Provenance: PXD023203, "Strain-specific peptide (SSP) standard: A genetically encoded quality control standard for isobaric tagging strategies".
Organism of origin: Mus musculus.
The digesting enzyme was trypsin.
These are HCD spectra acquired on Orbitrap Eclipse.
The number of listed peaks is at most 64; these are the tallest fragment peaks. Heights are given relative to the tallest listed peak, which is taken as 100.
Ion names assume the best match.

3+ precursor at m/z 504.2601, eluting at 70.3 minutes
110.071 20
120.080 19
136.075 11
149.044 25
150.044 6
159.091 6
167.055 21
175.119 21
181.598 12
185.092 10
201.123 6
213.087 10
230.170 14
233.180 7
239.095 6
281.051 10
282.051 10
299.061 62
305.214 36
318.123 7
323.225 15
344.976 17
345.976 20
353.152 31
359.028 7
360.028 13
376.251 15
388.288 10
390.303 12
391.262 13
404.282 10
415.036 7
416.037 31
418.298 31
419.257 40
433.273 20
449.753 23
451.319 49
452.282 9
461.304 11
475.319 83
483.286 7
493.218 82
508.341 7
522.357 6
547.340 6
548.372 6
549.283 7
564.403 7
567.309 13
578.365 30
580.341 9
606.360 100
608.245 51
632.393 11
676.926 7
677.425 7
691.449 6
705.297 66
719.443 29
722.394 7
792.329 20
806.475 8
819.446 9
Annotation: {"175.119": "y1", "493.218": "y4", "608.245": "y5", "705.297": "y6", "353.152": "y6²⁺", "792.329": "y7", "418.298": "b1", "475.319": "b2", "606.360": "b3", "719.443": "b4", "806.475": "b5", "318.123": "y2-NH3", "390.303": "a1", "578.365": "a3", "691.449": "a4", "185.092": "int(SP)", "201.123": "int(LS)", "213.087": "int(PD)", "305.214": "intact tag"}
Ranking: {"(+304.21)-LGMLSPDGTC(+57.02)R": "99%"}
Mods: a TMTpro tag on the N-terminus and carbamidomethylation on C10 | Calculated mass: 1509.7604 Da | Mass error: -1.3 ppm | Bond coverage: 8 of 10 | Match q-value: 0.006 | Observed mass: 1509.758 Da | Residues the ladder does not order: G8-C10